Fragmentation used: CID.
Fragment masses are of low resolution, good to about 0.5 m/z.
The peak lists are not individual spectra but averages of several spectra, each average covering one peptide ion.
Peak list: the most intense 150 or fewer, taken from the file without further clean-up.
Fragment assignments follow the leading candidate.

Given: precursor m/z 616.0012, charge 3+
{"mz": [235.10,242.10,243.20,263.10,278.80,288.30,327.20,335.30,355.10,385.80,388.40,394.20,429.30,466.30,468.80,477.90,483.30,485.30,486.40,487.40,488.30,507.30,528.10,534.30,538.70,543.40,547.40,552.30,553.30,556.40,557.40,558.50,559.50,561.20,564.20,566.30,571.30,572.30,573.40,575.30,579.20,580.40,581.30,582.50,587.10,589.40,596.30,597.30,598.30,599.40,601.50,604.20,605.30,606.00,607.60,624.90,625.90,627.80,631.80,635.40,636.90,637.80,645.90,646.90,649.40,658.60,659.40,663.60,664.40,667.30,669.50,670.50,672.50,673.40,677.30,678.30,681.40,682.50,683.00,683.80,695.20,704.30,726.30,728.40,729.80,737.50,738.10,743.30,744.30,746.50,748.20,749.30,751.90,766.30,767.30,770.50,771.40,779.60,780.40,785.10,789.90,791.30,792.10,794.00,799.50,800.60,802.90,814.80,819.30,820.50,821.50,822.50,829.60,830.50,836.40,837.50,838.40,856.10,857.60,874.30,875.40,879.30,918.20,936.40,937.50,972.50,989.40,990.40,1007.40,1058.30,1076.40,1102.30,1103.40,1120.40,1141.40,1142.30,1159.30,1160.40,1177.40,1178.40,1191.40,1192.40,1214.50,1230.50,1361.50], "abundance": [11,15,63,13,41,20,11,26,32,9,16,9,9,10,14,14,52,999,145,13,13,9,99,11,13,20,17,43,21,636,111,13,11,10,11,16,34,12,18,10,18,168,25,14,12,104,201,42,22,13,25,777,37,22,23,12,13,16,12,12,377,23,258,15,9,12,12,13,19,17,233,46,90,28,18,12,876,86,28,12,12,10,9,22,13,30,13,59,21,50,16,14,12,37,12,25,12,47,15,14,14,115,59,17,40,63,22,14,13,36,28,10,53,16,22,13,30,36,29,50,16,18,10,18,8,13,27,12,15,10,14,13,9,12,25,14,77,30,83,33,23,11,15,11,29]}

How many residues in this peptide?
17 amino acid residues.

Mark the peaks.
485.30 is y4+; 243.20 is y4++; 556.40 is y5+; 278.80 is y5++; 669.50 is y6+; 335.30 is y6++; 770.50 is y7+; 552.30 is y10++; 746.50 is y13++; 802.90 is y14++; 838.40 is y15++; 355.10 is b4+; 483.30 is b5+; 596.30 is b6+; 989.40 is b9+; 1177.40 is b11+; 589.40 is b11++; 645.90 is b12++; 681.40 is b13++; 836.40 is b16++; 580.40 is b11-H2O++; 636.90 is b12-H2O++; 672.50 is b13-H2O++; 486.40 is y4+ iso1; 557.40 is y5+ iso1; 597.30 is b6+ iso1; 670.50 is y6+ iso1; 771.40 is y7+ iso1; 990.40 is b9+ iso1; 1178.40 is b11+ iso1

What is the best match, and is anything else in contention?
* GIALQIFMDSTLAPNVR [high]

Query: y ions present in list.
y4, y5, y6, y7, y10, y13, y14 and y15.

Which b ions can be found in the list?
b4, b5, b6, b9, b11, b12, b13 and b16.